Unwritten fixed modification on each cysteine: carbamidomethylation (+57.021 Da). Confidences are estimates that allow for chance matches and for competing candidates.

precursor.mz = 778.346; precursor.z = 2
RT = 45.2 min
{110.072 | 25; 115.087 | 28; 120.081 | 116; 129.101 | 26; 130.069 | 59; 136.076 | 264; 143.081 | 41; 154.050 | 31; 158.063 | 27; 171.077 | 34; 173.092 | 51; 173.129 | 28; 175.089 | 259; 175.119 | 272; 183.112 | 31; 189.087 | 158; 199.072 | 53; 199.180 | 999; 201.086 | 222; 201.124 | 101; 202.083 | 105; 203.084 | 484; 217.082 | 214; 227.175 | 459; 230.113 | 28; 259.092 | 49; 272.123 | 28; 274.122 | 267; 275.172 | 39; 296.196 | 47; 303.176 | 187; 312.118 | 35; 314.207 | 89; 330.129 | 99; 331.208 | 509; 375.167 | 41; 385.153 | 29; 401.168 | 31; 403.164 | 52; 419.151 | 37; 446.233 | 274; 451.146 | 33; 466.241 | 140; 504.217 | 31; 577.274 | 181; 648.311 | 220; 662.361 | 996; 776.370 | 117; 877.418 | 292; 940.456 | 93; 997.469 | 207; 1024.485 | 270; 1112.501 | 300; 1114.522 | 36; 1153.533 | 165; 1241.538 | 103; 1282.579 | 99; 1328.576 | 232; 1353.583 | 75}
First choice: MAAEEFTQAMN[Deamidated]GVR (0.99)
Modifications: deamidation on N11; Elemental formula: C64H102N18O23S2; Calculated mass: 1554.6807 Da; Matched intensity: 40%; Bonds covered: 11 of 13; Source protein: tRNA/tmRNA (uracil-C(5))-methyltransferase (trmA, Q8X723); Location: 265-278; Species: Escherichia coli; Residues the ladder does not order: M1-A2, G12-V13
Assignments: Imm-F at 120.081, a2 at 175.089, y1 at 175.119, b2 at 203.084, internal AAE at 272.123, b3 at 274.122, internal AEE-H2O at 312.118, internal AEE at 330.129, y3 at 331.208, a4 at 375.167, b4-H2O at 385.153, internal AAEE at 401.168, b4 at 403.164, y4 at 446.233, y5 at 577.274, y6 at 648.311, y7 at 776.370, y8 at 877.418, y9 at 1024.485, y10 at 1153.533, y11 at 1282.579

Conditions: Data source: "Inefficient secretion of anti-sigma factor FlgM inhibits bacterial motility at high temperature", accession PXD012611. This one is from Escherichia coli. Sample details: run type: fraction series; material: cells; pool: peptides of all growth temperatures (37°C and 42°C); extract: high pH reversed-phase peptide fraction. Digestion of the proteins employed trypsin. Which instrument? Q Exactive.